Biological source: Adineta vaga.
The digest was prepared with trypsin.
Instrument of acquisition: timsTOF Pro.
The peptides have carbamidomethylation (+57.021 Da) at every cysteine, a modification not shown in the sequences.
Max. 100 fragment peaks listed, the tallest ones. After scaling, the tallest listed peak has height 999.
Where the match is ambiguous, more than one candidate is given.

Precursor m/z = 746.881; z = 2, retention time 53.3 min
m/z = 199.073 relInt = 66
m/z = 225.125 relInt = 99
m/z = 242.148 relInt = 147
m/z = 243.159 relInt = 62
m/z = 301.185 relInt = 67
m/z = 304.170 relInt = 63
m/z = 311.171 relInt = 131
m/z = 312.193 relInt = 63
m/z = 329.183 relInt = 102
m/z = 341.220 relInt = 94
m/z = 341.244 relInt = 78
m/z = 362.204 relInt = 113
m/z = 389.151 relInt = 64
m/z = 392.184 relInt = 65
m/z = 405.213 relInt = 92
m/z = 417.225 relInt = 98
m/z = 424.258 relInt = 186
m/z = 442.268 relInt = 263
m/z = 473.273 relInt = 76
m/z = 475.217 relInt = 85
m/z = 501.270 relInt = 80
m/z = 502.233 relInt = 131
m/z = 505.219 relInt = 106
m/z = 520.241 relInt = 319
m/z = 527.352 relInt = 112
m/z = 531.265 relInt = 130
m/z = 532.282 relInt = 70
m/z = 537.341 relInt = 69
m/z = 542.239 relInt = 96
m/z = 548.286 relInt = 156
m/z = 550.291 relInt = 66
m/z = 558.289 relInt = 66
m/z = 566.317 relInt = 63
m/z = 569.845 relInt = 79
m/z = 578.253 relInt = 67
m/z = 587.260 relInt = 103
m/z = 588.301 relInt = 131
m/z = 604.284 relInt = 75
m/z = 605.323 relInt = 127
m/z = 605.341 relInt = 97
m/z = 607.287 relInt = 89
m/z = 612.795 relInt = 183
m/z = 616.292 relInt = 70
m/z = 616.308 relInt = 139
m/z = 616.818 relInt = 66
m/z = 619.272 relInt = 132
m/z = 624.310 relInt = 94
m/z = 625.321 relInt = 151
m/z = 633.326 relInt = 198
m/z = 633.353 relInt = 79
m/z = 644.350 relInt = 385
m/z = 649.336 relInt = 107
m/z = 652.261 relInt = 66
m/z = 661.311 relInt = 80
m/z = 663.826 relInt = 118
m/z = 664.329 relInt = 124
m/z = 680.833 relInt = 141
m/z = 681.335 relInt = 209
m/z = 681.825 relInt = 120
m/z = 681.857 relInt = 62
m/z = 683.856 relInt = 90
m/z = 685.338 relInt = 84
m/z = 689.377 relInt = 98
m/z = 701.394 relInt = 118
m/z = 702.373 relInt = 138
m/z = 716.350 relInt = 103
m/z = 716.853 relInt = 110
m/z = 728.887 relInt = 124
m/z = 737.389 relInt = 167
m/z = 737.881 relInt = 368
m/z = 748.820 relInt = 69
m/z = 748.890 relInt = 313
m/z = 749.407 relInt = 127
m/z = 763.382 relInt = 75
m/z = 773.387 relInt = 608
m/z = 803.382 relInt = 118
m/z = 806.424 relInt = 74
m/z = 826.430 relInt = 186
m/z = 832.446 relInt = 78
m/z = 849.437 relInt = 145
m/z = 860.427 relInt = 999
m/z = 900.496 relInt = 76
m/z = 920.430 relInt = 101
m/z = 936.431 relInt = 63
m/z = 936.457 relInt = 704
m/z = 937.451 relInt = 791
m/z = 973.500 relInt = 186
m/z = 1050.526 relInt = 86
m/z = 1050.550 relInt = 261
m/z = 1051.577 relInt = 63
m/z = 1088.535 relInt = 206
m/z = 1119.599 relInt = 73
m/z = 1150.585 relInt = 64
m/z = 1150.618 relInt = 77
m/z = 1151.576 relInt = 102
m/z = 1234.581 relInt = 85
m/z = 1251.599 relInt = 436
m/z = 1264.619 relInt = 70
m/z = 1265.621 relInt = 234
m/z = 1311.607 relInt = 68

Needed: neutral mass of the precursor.
Evaluating 2 × (m/z − 1.00728) gives 1491.747 Da.

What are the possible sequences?
#1 LQYDLPNTWSQK - confident

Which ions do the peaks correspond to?
225.13 b2-NH3 | 242.15 b2 | 362.20 y3 | 392.18 internal YDL | 405.21 b3 | 502.23 b4-H2O | 520.24 b4 | 531.27 y4-NH3 | 548.29 y4 | 616.29 b5-NH3 | 633.33 b5 | 649.34 y5 | 681.34 y11-H2O++ | 681.83 y11-NH3++ | 737.88 precursor-H2O++ | 763.38 y6 | 860.43 y7 | 973.50 y8 | 1088.54 y9 | 1234.58 y10-NH3 | 1251.60 y10

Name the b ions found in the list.
b2, b3, b4 and b5.

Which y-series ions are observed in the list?
y3, y4, y5, y6, y7, y8, y9 and y10.

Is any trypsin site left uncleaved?
Zero missed sites.